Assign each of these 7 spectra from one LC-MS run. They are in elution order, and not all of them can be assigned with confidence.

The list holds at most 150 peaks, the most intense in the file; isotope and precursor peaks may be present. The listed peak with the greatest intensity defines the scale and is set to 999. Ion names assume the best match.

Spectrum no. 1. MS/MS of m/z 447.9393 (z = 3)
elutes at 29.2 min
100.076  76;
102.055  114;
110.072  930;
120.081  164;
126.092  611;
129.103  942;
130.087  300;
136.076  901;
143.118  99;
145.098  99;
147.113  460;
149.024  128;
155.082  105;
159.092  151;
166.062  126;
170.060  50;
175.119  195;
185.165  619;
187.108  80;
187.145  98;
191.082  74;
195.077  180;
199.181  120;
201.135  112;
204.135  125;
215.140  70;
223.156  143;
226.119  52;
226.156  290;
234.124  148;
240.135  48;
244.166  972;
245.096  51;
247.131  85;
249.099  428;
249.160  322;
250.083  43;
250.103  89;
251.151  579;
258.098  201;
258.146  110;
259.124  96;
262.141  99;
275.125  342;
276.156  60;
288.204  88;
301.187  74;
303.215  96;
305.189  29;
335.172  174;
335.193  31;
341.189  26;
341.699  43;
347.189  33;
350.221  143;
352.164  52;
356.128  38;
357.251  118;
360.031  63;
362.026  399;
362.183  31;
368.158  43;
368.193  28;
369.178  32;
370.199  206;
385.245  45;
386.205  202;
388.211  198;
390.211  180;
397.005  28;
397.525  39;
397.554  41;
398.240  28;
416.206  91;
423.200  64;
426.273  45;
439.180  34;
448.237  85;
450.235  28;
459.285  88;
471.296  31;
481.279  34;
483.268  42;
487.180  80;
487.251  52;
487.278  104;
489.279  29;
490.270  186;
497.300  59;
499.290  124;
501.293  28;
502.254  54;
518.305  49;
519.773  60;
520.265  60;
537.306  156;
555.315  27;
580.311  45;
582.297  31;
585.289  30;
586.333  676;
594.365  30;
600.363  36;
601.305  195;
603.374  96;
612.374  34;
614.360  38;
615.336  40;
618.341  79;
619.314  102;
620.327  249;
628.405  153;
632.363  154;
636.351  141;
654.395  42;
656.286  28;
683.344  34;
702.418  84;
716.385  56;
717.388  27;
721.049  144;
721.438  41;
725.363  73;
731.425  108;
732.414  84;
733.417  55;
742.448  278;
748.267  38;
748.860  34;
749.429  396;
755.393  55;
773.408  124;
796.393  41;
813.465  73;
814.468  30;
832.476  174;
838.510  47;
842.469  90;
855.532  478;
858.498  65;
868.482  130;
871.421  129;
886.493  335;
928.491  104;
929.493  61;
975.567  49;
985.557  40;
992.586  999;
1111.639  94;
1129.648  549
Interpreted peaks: y1 147.113 | y2 244.166 | y3 357.251 | y5 628.405 | y6 742.448 | y7 855.532 | y8 992.586 | y9 1129.648 | b3 350.221 | b4 487.278 | b5 600.363 | b8 985.557 | y1-H2O 129.103 | y1-NH3 130.087 | y2-H2O 226.156 | y7-NH3 838.510 | y8-NH3 975.567 | y9-H2O 1111.639 | a2 185.165 | a4 459.285 | int(NTK[Acetyl]-H2O) 368.193 | int(TK[Acetyl]L) 385.245 | int(NTK[Acetyl]) 386.205 | int(LHH) 388.211 | int(LNTK[Acetyl]) 499.290 | int(LHHL) 501.293 | int(HHLN) 502.254 | imm H 110.072 | imm K(ac)-NH3 126.092 | imm K(ac) 143.118
Match: VLHHLNTK[Acetyl]LPK
Match probability: 85%
Also possible: something unlisted (15%)

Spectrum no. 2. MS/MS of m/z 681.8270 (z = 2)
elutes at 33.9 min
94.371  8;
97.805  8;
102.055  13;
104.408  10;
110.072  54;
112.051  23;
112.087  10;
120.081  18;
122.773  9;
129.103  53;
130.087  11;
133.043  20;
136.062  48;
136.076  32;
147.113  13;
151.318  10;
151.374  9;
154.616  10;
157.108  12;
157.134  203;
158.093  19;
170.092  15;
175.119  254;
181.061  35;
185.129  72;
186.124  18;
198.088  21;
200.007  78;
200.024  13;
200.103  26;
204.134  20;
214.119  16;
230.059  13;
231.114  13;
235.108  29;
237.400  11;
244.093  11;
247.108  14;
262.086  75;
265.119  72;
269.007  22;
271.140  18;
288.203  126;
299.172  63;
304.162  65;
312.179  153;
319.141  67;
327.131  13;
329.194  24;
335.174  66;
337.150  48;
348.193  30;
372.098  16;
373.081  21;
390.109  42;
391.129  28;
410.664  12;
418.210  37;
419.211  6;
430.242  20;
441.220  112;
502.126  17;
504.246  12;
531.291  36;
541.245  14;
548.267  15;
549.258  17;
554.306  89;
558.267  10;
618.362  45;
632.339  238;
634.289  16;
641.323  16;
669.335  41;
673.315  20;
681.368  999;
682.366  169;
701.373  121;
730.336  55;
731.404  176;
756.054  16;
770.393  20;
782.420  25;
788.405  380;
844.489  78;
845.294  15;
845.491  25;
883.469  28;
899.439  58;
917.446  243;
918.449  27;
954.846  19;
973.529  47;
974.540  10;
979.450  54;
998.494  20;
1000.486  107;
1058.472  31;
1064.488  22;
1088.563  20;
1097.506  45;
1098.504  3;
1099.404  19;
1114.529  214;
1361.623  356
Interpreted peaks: y1 175.119 | y2 312.179 | y4 554.306 | y5 701.373 | y6 788.405 | y7 917.446 | y8 1064.488 | b2 185.129 | b3 299.172 | y1-H2O 157.108 | y1-NH3 158.093 | y6-H2O 770.393 | y7-H2O 899.439 | y8-CH4SO 1000.486 | y9-CH4SO 1114.529 | a2 157.134 | precursor-NH3 2+ 673.315 | int(NM[Oxidation]E) 391.129 | imm E 102.055 | imm H 110.072 | imm R-NH3 112.087 | imm F 120.081 | y7 isotope 918.449
Match: AINM[Oxidation]ESFVE[Methyl]HR
Match probability: 35%
Also possible: something unlisted (65%)

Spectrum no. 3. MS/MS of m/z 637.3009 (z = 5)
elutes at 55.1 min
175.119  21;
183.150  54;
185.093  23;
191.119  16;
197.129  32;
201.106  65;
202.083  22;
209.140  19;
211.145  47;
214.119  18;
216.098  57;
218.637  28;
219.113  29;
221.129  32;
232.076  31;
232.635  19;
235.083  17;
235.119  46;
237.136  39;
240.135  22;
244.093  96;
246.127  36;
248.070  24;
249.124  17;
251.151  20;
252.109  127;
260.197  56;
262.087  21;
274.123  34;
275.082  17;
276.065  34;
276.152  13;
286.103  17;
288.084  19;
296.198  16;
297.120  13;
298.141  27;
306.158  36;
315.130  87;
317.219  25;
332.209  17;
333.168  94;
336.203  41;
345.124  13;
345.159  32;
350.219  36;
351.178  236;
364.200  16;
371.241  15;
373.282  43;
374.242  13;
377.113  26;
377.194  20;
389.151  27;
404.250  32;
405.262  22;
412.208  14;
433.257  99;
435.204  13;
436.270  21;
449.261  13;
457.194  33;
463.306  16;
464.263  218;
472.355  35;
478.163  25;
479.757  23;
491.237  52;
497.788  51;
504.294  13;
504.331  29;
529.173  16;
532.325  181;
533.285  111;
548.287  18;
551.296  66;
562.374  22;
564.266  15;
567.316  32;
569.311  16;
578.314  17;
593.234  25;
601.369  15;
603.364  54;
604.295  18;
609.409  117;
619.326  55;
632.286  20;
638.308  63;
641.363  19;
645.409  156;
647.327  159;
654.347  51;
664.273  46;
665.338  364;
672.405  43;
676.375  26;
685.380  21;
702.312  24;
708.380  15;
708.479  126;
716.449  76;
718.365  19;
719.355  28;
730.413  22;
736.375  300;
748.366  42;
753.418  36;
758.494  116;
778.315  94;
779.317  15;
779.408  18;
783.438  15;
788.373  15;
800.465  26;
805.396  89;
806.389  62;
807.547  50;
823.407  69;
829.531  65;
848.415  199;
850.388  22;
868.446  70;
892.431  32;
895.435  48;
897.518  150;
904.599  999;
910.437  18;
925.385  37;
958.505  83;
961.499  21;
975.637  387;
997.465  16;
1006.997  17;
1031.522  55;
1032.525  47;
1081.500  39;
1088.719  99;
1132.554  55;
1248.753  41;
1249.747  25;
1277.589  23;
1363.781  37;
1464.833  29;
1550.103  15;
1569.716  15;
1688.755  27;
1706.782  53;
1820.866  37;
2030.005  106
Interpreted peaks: y2 260.197 | y3 317.219 | y4 404.250 | y5 567.316 | y6 654.347 | y7 753.418 | y8 868.446 | y10 1132.554 | y14 1569.716 | y15 1706.782 | y16 2+ 910.437 | y18 2030.005 | b3 288.084 | b6 593.234 | b6 2+ 297.120 | b7 664.273 | b8 778.315 | b9 925.385 | y18-NH3 2+ 1006.997 | b8 isotope 779.317
Match: N[Deamidated]GDPHAANFPMPIIHNEGHTYDVSYSGLK
Match probability: 80%
Also possible: something unlisted (20%)

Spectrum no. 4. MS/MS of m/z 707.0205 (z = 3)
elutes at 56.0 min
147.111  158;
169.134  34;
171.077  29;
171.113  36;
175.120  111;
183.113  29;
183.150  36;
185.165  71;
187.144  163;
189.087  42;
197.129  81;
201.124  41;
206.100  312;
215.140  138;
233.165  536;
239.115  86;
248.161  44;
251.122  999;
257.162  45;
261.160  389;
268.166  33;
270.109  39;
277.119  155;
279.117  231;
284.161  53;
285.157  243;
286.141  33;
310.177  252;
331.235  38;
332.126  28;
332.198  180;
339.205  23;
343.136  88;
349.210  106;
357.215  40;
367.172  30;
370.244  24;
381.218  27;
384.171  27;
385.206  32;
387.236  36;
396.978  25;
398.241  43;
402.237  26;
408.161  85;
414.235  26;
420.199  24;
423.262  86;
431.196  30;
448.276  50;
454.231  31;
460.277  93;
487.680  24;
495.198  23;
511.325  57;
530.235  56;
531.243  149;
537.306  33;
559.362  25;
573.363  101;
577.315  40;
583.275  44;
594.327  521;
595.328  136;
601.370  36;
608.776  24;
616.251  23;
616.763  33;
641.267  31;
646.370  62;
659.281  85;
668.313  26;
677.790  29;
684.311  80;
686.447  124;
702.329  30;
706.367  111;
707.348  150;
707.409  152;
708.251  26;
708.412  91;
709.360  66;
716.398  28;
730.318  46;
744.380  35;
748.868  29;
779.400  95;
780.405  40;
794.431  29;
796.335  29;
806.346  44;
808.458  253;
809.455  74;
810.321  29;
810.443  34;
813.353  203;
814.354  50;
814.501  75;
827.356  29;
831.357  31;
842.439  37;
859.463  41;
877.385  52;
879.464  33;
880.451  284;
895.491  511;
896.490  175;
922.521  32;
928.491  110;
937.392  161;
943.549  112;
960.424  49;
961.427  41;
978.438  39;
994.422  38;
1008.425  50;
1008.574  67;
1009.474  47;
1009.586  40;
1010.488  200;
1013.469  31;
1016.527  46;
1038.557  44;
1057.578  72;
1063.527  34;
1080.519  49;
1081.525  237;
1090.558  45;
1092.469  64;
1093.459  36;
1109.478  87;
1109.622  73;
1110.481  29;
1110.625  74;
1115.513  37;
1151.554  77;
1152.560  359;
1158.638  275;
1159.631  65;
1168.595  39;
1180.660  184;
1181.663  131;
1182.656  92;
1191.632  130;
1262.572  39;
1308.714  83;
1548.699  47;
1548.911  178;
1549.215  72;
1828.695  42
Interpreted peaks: y1 147.111 | y2 310.177 | y3 423.262 | y4 537.306 | y5 594.327 | y7 808.458 | y8 895.491 | y9 1008.574 | y10 1109.622 | y11 1180.660 | y12 1308.714 | b2 279.117 | b3 408.161 | b7 937.392 | b8 1008.425 | b9 1109.478 | a2 251.122 | int(IGN) 285.157 | int(THQ) 367.172 | int(IGNL) 398.241 | int(QATL) 414.235 | int(YTHQ) 530.235 | int(YTHQ) isotope 531.243 | y5 isotope 595.328 | y7 isotope 809.455 | y8 isotope 896.490 | b9 isotope 1110.481 | y10 isotope 1110.625 | y11 isotope 1181.663
Match: MFEYTHQATLSTIGNLYK as its M+2 isotope
Match probability: 99%

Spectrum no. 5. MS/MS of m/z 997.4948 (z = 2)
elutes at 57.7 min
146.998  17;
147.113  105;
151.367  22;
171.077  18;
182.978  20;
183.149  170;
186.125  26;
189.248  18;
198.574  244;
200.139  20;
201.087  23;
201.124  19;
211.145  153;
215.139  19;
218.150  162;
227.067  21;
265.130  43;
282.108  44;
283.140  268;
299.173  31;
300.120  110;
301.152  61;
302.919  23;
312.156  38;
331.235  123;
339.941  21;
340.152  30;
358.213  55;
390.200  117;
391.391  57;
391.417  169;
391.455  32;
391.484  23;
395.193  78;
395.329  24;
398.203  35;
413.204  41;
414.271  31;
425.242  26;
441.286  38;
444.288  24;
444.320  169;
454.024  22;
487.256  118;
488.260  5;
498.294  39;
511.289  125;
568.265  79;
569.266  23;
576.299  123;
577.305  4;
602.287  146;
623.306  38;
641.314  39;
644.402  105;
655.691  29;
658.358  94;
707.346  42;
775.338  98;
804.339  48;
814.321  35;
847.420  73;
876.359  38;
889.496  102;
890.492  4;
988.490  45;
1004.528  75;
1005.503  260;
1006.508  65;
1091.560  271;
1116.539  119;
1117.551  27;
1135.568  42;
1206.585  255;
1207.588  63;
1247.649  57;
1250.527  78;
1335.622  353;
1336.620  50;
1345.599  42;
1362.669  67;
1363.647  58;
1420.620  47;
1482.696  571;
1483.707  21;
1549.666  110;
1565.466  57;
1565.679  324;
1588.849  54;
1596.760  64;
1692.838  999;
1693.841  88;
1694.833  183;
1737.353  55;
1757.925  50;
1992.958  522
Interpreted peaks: y1 147.113 | y2 218.150 | y3 331.235 | y4 444.320 | y6 644.402 | y9 889.496 | y10 1004.528 | y11 1091.560 | y12 1206.585 | y13 1335.622 | y14 1482.696 | y16 1692.838 | b3 301.152 | b4 398.203 | b5 511.289 | b6 658.358 | b14 1420.620 | b15 1549.666 | b15 2+ 775.338 | y2-H2O 200.139 | y2-NH3 201.124 | b3-H2O 283.140 | int(PL-CO) 183.149 | int(GK) 186.125 | int(AE) 201.087 | int(PL) 211.145 | int(PLF) 358.213 | int(LFE) 390.200 | int(PLFE) 487.256 | int(PLFED) 602.287 | int(PLFE) isotope 488.260 | y9 isotope 890.492 | y12 isotope 1207.588 | y13 isotope 1336.620 | y14 isotope 1483.707 | y16 isotope 1693.841
Match: N[Deamidated]GKPLFEDSDSSAAELLAK as its M+1 isotope
Match probability: 90%

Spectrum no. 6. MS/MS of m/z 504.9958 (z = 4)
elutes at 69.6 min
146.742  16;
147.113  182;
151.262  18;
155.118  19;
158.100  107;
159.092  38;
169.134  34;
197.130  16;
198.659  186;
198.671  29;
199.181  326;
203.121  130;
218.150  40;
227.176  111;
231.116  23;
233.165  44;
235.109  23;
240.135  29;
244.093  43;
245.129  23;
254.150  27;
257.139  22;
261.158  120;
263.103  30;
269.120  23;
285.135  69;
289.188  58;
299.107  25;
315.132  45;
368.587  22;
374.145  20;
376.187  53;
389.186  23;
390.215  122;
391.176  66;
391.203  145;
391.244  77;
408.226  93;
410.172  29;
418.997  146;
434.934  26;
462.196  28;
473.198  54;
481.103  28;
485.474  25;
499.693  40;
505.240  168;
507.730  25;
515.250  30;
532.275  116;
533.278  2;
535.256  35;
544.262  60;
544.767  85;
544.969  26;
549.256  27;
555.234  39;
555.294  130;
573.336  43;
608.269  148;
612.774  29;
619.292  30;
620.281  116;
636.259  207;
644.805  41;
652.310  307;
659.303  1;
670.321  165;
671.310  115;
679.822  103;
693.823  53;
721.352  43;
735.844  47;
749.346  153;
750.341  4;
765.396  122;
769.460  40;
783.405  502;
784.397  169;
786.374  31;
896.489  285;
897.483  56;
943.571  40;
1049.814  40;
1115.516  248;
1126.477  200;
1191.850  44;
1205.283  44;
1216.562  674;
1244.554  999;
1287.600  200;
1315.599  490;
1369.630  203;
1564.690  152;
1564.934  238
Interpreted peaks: y1 147.113 | y2 218.150 | y3 289.188 | y5 532.275 | y11 1126.477 | y12 2+ 620.281 | b2 231.116 | b4 389.186 | b10 1115.516 | b11 1244.554 | b12 1315.599 | y5-NH3 515.250 | y14-H2O 2+ 749.346 | a2 203.121 | a11 1216.562 | a12 1287.600 | int(NEA) 315.132 | y5 isotope 533.278
Match: MVSALYLIGEEAAVNEAAK and a calcium ion in place of two protons (+37.947 Da), position not fixed by the fragments
Match probability: 90%

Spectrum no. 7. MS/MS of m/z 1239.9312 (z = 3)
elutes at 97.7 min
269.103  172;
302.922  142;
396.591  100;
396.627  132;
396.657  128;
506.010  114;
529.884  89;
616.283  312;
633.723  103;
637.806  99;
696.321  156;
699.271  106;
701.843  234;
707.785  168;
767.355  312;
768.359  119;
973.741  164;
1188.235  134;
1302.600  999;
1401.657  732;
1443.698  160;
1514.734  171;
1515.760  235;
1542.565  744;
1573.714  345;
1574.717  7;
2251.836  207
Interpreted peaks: y6 696.321 | y7 767.355 | y14 1573.714 | b11 2+ 616.283 | b12 1302.600 | b13 1401.657 | b14 1514.734 | y7 isotope 768.359 | y14 isotope 1574.717
Match: HNALHQMNDLGAVITNVESVMFDLNSVAGTDEFK as its M+1 isotope
Match probability: 55%
Also possible: something unlisted (45%)

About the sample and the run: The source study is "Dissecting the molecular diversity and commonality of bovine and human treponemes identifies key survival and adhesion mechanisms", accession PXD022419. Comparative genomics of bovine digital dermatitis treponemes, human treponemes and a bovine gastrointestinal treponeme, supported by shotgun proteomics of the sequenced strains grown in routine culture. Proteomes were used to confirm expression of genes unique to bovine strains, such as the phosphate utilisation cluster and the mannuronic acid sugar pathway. Experimental condition: organism: Treponema phagedenis; material: cell pellet. The protease here was trypsin. Data were collected on Q Exactive.